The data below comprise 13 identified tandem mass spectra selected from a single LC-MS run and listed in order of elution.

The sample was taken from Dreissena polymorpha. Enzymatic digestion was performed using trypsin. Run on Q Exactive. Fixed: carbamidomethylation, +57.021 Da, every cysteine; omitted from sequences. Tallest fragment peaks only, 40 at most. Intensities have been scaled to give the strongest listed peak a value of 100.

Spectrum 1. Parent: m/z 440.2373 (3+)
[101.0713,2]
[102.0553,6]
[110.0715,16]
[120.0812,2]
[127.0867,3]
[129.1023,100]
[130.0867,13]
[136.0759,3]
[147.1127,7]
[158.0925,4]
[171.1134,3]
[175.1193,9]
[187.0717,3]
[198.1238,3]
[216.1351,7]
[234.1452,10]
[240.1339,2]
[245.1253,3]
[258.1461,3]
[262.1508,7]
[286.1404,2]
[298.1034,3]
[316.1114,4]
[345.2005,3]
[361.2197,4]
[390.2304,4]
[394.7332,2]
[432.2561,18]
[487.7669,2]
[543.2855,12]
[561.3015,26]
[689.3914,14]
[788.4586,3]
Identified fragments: 175.1193 y1 | 262.1508 y2 | 361.2197 y3 | 432.2561 y4 | 561.3015 y5 | 689.3914 y6 | 345.2005 y6++ | 788.4586 y7 | 394.7332 y7++ | 487.7669 y9++ | 216.1351 b2 | 158.0925 y1-NH3 | 245.1253 y2-NH3 | 543.2855 y5-H2O | 198.1238 b2-H2O | 240.1339 int. AVS-H2O | 258.1461 int. AVS | 286.1404 int. GEV | 298.1034 int. EGE-H2O | 316.1114 int. EGE | 102.0553 E immonium
ID: SKEGEVKEAVSR
Probability correct: 0.98
Other possibilities: none
Mods: none | Precursor error: +0.9 ppm | Protein: Tumor susceptibility gene 101 protein (DPMN_044581, A0A9D4HWL2) | Observed mass: 1317.690 Da | Residues the ladder does not order: S1-K2, G4-E5

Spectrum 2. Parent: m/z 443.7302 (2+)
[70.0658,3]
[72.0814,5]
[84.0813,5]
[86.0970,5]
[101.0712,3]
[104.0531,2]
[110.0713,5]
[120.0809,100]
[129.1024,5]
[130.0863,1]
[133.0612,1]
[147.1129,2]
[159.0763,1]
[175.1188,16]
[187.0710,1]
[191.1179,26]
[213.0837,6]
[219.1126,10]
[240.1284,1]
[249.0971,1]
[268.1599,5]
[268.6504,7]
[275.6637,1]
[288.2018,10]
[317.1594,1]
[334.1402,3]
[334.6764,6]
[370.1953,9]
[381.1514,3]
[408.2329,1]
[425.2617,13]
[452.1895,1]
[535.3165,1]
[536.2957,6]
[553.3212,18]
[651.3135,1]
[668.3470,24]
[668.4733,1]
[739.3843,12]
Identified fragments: 175.1188 y1 | 288.2018 y2 | 425.2617 y3 | 553.3212 y4 | 668.3470 y5 | 334.6764 y5++ | 739.3843 y6 | 370.1953 y6++ | 219.1126 b2 | 334.1402 b3 | 408.2329 y3-NH3 | 536.2957 y4-NH3 | 268.6504 y4-NH3++ | 191.1179 a2 | 159.0763 int. AD-CO | 187.0710 int. AD | 381.1514 int. DQH | 452.1895 int. ADQH | 86.0970 L/I immonium | 101.0712 Q immonium | 110.0713 H immonium | 120.0809 F immonium
ID: FADQHIR
Probability correct: 0.99
Other possibilities: none
Mods: none | Precursor error: +0.2 ppm | Protein: Uncharacterized protein (DPMN_118122, A0A9D4JN80) | Observed mass: 885.446 Da | Residues the ladder does not order: none

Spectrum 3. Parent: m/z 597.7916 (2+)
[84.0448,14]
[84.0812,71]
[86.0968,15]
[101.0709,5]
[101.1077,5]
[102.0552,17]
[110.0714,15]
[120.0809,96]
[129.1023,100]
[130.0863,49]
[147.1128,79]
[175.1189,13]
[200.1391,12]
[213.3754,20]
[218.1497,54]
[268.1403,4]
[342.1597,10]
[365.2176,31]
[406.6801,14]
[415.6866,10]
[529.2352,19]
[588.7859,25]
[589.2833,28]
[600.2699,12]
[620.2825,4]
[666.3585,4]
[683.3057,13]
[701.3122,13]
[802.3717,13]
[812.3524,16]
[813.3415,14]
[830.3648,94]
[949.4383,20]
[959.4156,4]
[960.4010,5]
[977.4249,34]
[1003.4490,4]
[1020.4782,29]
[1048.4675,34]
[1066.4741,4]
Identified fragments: 147.1128 y1 | 218.1497 y2 | 365.2176 y3 | 529.2352 b4 | 600.2699 b5 | 701.3122 b6 | 830.3648 b7 | 415.6866 b7++ | 977.4249 b8 | 1048.4675 b9 | 129.1023 y1-H2O | 130.0863 y1-NH3 | 200.1391 y2-H2O | 268.1403 b2-NH3 | 683.3057 b6-H2O | 342.1597 b6-H2O++ | 812.3524 b7-H2O | 813.3415 b7-NH3 | 406.6801 b7-H2O++ | 959.4156 b8-H2O | 960.4010 b8-NH3 | 101.0709 a1 | 802.3717 a7 | 949.4383 a8 | 1020.4782 a9 | 588.7859 precursor-H2O++ | 589.2833 precursor-NH3++ | 84.0448 E-H2O immonium | 84.0812 K-NH3 immonium | 101.1077 K immonium | 102.0552 E immonium | 120.0809 F immonium
ID: QREDATEFAK
Probability correct: 0.99
Other possibilities: none
Mods: none | Precursor error: +0.8 ppm | Protein: 40S ribosomal protein S6 (DPMN_110450, A0A9D4KD07) | Observed mass: 1193.569 Da | Residues the ladder does not order: Q1-D4

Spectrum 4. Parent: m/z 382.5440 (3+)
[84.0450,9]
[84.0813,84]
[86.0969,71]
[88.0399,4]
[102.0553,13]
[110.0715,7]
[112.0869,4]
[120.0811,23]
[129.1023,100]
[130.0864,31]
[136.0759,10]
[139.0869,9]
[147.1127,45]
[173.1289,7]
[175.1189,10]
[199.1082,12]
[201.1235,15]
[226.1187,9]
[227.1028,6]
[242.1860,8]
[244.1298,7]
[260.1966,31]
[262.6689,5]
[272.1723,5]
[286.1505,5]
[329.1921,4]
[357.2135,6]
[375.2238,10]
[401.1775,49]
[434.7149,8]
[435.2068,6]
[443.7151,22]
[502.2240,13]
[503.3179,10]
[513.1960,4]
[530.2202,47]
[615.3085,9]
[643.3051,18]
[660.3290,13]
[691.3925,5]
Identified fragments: 147.1127 y1 | 260.1966 y2 | 375.2238 y3 | 503.3179 y4 | 286.1505 b2 | 401.1775 b3 | 530.2202 b4 | 643.3051 b5 | 443.7151 b7++ | 129.1023 y1-H2O | 130.0864 y1-NH3 | 242.1860 y2-H2O | 357.2135 y3-H2O | 513.1960 b4-NH3 | 434.7149 b7-H2O++ | 435.2068 b7-NH3++ | 502.2240 a4 | 615.3085 a5 | 244.1298 int. KD | 84.0450 E-H2O immonium | 84.0813 K-NH3 immonium | 86.0969 L/I immonium | 88.0399 D immonium | 102.0553 E immonium | 112.0869 R-NH3 immonium
ID: REDELKDLK
Probability correct: 0.99
Other possibilities: none
Mods: none | Precursor error: +1.2 ppm | Protein: Myosin motor domain-containing protein (DPMN_026642, A0A9D4RDQ0) | Observed mass: 1144.610 Da | Residues the ladder does not order: R1-E2

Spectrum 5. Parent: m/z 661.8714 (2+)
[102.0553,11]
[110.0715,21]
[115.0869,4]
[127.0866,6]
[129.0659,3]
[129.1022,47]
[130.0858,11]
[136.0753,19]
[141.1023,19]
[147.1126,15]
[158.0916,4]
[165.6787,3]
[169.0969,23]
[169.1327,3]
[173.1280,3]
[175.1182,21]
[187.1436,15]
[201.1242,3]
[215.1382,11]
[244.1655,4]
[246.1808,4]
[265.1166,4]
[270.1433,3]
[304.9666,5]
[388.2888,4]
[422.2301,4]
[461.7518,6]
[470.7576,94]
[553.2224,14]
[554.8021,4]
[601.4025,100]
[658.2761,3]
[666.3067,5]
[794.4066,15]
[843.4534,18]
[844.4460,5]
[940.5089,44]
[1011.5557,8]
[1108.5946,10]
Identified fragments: 147.1126 y1 | 388.2888 y3 | 843.4534 y7 | 422.2301 y7++ | 940.5089 y8 | 470.7576 y8++ | 1108.5946 y10 | 554.8021 y10++ | 215.1382 b2 | 129.1022 y1-H2O | 130.0858 y1-NH3 | 461.7518 y8-H2O++ | 187.1436 a2 | 141.1023 int. PA-CO | 169.0969 int. PA | 270.1433 int. TPA | 553.2224 int. PPEND | 666.3067 int. PPENDI | 102.0553 E immonium
ID: ITPAPPENDIKK
Probability correct: 0.99
Other possibilities: none
Mods: none | Precursor error: +3.1 ppm | Protein: Poly [ADP-ribose] polymerase (DPMN_097140, A0A9D4R635) | Observed mass: 1321.728 Da | Residues the ladder does not order: I1-T2, P3-A4, P6-D9, I10-K11

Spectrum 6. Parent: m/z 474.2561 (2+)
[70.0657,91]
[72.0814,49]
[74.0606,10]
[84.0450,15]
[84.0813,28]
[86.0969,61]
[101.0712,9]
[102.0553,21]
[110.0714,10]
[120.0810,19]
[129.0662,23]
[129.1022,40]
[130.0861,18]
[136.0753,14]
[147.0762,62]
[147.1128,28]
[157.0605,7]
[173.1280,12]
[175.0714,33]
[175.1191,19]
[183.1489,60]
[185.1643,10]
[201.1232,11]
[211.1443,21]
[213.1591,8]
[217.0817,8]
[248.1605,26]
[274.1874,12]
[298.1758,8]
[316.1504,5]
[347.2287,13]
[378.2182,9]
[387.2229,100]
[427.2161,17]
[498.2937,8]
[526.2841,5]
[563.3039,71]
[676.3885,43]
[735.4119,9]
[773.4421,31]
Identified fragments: 147.1128 y1 | 248.1605 y2 | 347.2287 y3 | 563.3039 y5 | 676.3885 y6 | 773.4421 y7 | 387.2229 y7++ | 175.0714 b2 | 129.1022 y1-H2O | 130.0861 y1-NH3 | 378.2182 y7-H2O++ | 157.0605 b2-H2O | 147.0762 a2 | 173.1280 int. LS-CO | 183.1489 int. PL-CO | 201.1232 int. LS | 211.1443 int. PL | 217.0817 int. SE | 298.1758 int. SPL | 316.1504 int. SEV | 427.2161 int. PLSE | 526.2841 int. PLSEV | 70.0657 P immonium | 72.0814 V immonium | 74.0606 T immonium | 84.0450 E-H2O immonium | 84.0813 K-NH3 immonium | 86.0969 L/I immonium | 102.0553 E immonium
ID: SSPLSEVTK
Probability correct: 0.99
Other possibilities: none
Mods: none | Precursor error: +0.5 ppm | Observed mass: 946.498 Da | Residues the ladder does not order: S5-E6

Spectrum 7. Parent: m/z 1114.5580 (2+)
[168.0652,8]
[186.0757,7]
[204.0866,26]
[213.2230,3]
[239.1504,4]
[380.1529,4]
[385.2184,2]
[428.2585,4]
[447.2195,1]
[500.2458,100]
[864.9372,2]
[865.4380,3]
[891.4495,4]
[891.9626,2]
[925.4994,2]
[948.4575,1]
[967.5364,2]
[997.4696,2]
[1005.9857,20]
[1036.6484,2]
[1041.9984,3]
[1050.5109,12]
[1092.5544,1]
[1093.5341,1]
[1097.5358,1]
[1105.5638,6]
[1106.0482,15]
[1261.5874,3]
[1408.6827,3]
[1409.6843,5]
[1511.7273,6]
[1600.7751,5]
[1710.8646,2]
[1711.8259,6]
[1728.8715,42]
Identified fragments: 447.2195 y4 | 1261.5874 y12 | 1728.8715 y16 | 864.9372 y16++ | 385.2184 b3 | 500.2458 b4 | 967.5364 b8 | 891.4495 b16++ | 1005.9857 b18++ | 1710.8646 y16-H2O | 1711.8259 y16-NH3 | 239.1504 b2-NH3 | 997.4696 b18-NH3++ | 1105.5638 precursor-H2O++ | 1106.0482 precursor-NH3++ | 865.4380 y16++ isotope
ID: VREDPTLRPAANFNAENDAK
Probability correct: 0.90
Other possibilities: none
Mods: none | Precursor error: +1.5 ppm | Protein: Annexin (DPMN_025094, A0A9D4LQG7) | Observed mass: 2227.101 Da | Residues the ladder does not order: V1-E3, P5-R8, P9-E16, N17-D18, A19-K20

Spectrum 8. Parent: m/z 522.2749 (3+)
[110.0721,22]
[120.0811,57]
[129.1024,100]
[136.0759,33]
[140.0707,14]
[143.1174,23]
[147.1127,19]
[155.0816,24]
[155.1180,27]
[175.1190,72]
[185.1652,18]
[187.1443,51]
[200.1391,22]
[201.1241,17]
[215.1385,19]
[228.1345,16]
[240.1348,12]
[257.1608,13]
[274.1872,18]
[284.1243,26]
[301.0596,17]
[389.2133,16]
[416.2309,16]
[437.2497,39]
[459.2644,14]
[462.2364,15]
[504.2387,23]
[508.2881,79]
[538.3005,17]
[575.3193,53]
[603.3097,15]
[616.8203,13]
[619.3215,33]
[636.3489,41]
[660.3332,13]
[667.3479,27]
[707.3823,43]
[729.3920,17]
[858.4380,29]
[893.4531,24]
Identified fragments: 175.1190 y1 | 274.1872 y2 | 437.2497 y3 | 508.2881 y4 | 636.3489 y5 | 707.3823 y6 | 893.4531 y8 | 462.2364 b4 | 575.3193 b5 | 729.3920 b7 | 858.4380 b8 | 257.1608 y2-NH3 | 619.3215 y5-NH3 | 155.0816 int. PG | 284.1243 int. PGE | 120.0811 F immonium | 136.0759 Y immonium
ID: KFADLPGEAQAYVR
Probability correct: 0.99
Other possibilities: none
Mods: none | Precursor error: -1.1 ppm | Observed mass: 1563.803 Da | Residues the ladder does not order: K1-D4

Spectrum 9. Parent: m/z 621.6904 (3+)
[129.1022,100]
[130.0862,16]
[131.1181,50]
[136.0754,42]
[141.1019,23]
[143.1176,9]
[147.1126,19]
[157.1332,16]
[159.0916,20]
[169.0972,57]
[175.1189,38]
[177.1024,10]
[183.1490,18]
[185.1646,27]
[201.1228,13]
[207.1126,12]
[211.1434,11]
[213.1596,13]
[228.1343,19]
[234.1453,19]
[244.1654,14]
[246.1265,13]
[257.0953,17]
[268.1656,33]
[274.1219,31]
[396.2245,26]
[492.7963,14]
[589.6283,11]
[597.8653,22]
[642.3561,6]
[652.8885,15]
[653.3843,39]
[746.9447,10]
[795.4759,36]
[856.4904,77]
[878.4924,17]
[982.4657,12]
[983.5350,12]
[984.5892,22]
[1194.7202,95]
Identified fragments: 175.1189 y1 | 856.4904 y7 | 984.5892 y8 | 492.7963 y8++ | 1194.7202 y10 | 597.8653 y10++ | 746.9447 y13++ | 795.4759 y14++ | 274.1219 b2 | 652.8885 y11-H2O++ | 653.3843 y11-NH3++ | 246.1265 a2 | 268.1656 int. PAV | 396.2245 int. PAVQ
ID: LCPAVQPIKPQLITER
Probability correct: 0.90
Other possibilities: none
Mods: only the fixed ones | Precursor error: +2.5 ppm | Protein: Ataxin-3 homolog (DPMN_095771, A0A9D4L8K9) | Observed mass: 1862.049 Da | Residues the ladder does not order: L1-C2, A4-Q6, P7-I8, P10-E15

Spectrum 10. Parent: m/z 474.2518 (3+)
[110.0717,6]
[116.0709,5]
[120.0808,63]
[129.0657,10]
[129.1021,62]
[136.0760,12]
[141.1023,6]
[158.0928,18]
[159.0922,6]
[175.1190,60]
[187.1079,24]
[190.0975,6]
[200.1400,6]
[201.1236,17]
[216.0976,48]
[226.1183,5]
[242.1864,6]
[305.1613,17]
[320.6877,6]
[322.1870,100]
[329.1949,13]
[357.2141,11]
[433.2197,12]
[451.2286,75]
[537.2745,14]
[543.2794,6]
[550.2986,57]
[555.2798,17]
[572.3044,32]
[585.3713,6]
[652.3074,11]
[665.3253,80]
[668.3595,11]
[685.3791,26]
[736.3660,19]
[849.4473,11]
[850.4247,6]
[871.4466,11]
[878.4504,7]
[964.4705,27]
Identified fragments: 175.1190 y1 | 322.1870 y2 | 451.2286 y3 | 226.1183 y3++ | 550.2986 y4 | 665.3253 y5 | 736.3660 y6 | 849.4473 y7 | 964.4705 y8 | 216.0976 b2 | 572.3044 b5 | 685.3791 b6 | 871.4466 b8 | 158.0928 y1-NH3 | 305.1613 y2-NH3 | 433.2197 y3-H2O | 555.2798 b5-NH3 | 668.3595 b6-NH3 | 242.1864 int. LK | 357.2141 int. LKD | 120.0808 F immonium
ID: TNLKDIADVEFR
Probability correct: 0.99
Other possibilities: none
Mods: none | Precursor error: -1.6 ppm | Protein: Formimidoyltransferase-cyclodeaminase (DPMN_065497, A0A9D3YTN5) | Observed mass: 1419.734 Da | Residues the ladder does not order: T1-N2, L3-K4

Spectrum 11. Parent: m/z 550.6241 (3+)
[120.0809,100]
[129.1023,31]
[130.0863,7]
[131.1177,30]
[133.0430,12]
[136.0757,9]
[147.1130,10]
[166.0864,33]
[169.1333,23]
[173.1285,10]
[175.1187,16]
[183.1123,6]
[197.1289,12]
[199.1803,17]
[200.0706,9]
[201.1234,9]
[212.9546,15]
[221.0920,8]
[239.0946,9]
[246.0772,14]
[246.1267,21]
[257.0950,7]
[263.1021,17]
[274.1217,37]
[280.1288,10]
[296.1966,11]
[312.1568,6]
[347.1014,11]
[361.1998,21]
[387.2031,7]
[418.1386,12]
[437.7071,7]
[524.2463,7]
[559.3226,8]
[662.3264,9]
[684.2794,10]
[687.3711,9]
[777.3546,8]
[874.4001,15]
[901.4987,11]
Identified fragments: 166.0864 y1 | 280.1288 y2 | 274.1217 b2 | 387.2031 b3 | 263.1021 y2-NH3 | 246.1267 a2 | 120.0809 F immonium | 133.0430 C(cam) immonium
ID: LCLSKDDKITPVNF
Probability correct: 0.90
Other possibilities: none
Mods: only the fixed ones | Precursor error: +0.6 ppm | Protein: non-specific serine/threonine protein kinase (DPMN_027038, A0A9D4LWA3) | Observed mass: 1648.850 Da | Residues the ladder does not order: L1-C2, S4-V12

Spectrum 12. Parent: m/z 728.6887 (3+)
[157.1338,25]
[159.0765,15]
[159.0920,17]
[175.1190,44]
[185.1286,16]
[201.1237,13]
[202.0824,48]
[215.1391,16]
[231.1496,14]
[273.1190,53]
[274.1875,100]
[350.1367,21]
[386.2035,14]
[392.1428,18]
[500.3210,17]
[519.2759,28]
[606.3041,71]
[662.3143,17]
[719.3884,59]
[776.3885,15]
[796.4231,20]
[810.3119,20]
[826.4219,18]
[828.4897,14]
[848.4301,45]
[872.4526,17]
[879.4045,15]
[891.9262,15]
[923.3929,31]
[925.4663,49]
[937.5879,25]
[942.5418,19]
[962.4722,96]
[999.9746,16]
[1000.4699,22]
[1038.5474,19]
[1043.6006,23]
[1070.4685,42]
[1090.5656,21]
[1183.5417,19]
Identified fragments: 175.1190 y1 | 519.2759 y5 | 606.3041 y6 | 719.3884 y7 | 848.4301 y8 | 962.4722 y9 | 1090.5656 y10 | 202.0824 int. SGG | 392.1428 int. FED
ID: KFEDMLDNTKNELSGGVMR
Probability correct: 0.90
Other possibilities: none
Mods: none | Precursor error: +4.2 ppm | Protein: Formin-binding protein 1-like (DPMN_154553, A0A9D4FR11) | Observed mass: 2183.044 Da | Residues the ladder does not order: K1-T9, G15-M18

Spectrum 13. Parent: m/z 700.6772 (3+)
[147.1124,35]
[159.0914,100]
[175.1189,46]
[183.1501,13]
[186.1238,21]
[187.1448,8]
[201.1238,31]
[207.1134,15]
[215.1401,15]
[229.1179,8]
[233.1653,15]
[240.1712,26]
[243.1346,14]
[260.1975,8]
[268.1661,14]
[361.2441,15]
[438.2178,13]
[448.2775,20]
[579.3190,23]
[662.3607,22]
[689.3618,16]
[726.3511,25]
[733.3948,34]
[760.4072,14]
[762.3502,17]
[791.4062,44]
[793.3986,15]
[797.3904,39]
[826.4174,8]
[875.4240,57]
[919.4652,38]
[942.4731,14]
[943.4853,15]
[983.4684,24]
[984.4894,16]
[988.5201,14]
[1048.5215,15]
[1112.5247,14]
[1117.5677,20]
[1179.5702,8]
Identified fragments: 147.1124 y1 | 260.1975 y2 | 361.2441 y3 | 448.2775 y4 | 579.3190 y5 | 726.3511 y6 | 797.3904 y7 | 983.4684 y8 | 1112.5247 y9 | 689.3618 b7 | 760.4072 b8 | 875.4240 b9 | 438.2178 b9++ | 988.5201 b10 | 1117.5677 b11 | 733.3948 y7-CH4SO | 1048.5215 y9-CH4SO | 186.1238 int. GK | 187.1448 int. TI-CO | 201.1238 int. DL-CO | 215.1401 int. TI | 229.1179 int. DL | 243.1346 int. LE | 159.0914 W immonium
ID: IGKGEGFADLEWAM[Oxidation]MSTIK
Probability correct: 0.95
Other possibilities: none
Mods: oxidation on M14 | Precursor error: +1.4 ppm | Protein: Methenyltetrahydrofolate synthase domain-containing protein (DPMN_070751, A0A9D3Z3N2) | Observed mass: 2099.010 Da | Residues the ladder does not order: I1-F7